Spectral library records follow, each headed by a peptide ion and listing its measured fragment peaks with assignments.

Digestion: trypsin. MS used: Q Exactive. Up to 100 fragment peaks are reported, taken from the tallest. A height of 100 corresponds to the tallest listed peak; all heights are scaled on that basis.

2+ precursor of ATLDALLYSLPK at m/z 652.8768
{100.075, 34%}, {101.071, 3%}, {102.055, 14%}, {110.060, 10%}, {110.071, 25%},
{113.390, 4%}, {120.081, 79%}, {127.086, 10%}, {129.066, 11%}, {129.102, 53%} y1-H2O+,
{130.086, 20%} y1-NH3+, {135.434, 4%}, {136.075, 15%} immonium Y, {145.061, 6%}, {145.097, 40%} a2+,
{147.113, 34%} y1+, {155.081, 13%} b2-H2O+, {159.077, 6%}, {159.091, 15%}, {169.133, 4%},
{173.056, 6%}, {173.092, 35%} b2+, {173.128, 4%}, {175.119, 6%}, {182.099, 4%},
{185.127, 7%}, {187.070, 5%}, {187.143, 23%}, {199.107, 8%}, {201.123, 9%},
{215.138, 5%}, {226.117, 4%}, {226.153, 23%} y2-H2O+, {227.174, 5%}, {229.117, 16%},
{244.165, 100%} y2+, {254.151, 4%}, {258.107, 16%}, {258.144, 9%}, {268.164, 13%} b3-H2O+,
{287.098, 13%}, {298.212, 5%} int(ALL), {300.155, 52%} int(LDA), {330.165, 5%} int(TLD), {341.145, 5%},
{346.175, 12%} int(LYS-H2O), {356.140, 8%}, {357.249, 16%} y3+, {364.182, 8%} int(LYS), {371.238, 16%},
{401.201, 6%} b4+, {413.239, 19%} int(LDAL), {442.400, 21%}, {444.281, 5%} y4+, {482.261, 13%},
{607.340, 26%} y5+, {720.422, 35%} y6+, {834.512, 7%}, {841.733, 7%}, {904.538, 9%} y8+,
{1019.561, 9%} y9+, {1132.662, 8%} y10+
Posterior probability: 99%